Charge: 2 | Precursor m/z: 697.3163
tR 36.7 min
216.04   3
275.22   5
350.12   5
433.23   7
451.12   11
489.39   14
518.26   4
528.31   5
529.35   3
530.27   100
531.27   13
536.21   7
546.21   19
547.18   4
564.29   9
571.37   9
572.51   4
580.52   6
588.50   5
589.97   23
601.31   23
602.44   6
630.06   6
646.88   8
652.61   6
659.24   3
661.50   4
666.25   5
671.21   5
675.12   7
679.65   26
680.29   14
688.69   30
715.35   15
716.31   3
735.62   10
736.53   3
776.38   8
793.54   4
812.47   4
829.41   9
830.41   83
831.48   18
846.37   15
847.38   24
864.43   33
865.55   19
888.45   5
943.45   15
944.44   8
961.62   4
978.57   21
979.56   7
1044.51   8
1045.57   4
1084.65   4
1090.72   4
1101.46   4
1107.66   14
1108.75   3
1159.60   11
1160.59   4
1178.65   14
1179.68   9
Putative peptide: SFDTIDNAPEER (prob. 99%)
PTMs: none; Chemical formula: C58H88N16O24; Share of listed intensity explained: 60%; Bonds covered: 7 of 11; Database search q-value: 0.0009; Observed mass: 1392.618 Da; Residues whose order the peaks leave open: S1-F2, P9-R12
Interpreted peaks:
y4: 530.27
y5: 601.31
y6: 715.35
y7: 830.41
y8: 943.45
y9: 1044.51
y10: 1159.60
b3: 350.12
b4: 451.12
b5: 564.29
b8: 864.43
y7-18: 812.47
y10-18^2: 571.37
b5-18: 546.21
b7-17: 776.38
b8-18: 846.37
b8-17: 847.38
a5: 536.21
y4 M+1: 531.27
b5-18 M+1: 547.18
y5 M+1: 602.44
y6 M+1: 716.31
y7 M+1: 831.48
b8 M+1: 865.55
y9 M+1: 1045.57
y10 M+1: 1160.59

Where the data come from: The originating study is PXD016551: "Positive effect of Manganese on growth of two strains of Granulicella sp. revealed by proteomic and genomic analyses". Sample source (organism): Granulicella sp. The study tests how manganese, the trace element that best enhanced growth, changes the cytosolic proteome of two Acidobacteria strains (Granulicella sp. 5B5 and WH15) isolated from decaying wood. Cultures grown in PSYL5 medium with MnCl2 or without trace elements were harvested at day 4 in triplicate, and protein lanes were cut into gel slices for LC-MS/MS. Experimental condition: strain: WH15; genome: CP042596; material: cells (cytosolic protein extract); time: day 4 of growth; medium: PSYL5 medium. Enzymatic digestion was performed using trypsin. MS2 spectra: CID, acquired on LTQ Orbitrap Velos. Fragment tolerance: 0.5 m/z.